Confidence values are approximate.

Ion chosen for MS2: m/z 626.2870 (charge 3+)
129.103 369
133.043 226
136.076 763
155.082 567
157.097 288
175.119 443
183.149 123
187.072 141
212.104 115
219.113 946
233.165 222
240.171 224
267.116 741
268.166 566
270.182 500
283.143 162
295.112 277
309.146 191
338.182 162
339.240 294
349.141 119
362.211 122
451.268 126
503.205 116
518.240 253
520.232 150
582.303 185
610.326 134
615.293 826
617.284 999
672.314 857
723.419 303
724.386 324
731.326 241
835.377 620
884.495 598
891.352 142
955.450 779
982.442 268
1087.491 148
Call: SPFGVQIGEAC[+57.0215]NPNAC[+57.0215]R
Estimated probability: 0.90
Calculated monoisotopic mass: 1875.8356 Da
Precursor mass error: +1.9 ppm
Backbone bonds with an ion: 5 of 16
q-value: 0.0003
Residues the ladder does not order: S1-A10, N14-C16
Peak assignments: 133.043 [imm. C(cam)]; 157.097 [a2]; 175.119 [y1]; 309.146 [y5++]; 503.205 [y4-NH3]; 520.232 [y4]; 617.284 [y5]; 731.326 [y6]; 891.352 [y7]

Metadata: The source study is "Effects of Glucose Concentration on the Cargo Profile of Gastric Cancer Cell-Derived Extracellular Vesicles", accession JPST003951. The biological material was derived from Mus musculus. Sample details: strain: GAN-KP gastric cancer cells; material: extracellular vesicles from conditioned medium. Proteins were proteolysed with trypsin. Instrument: Q Exactive.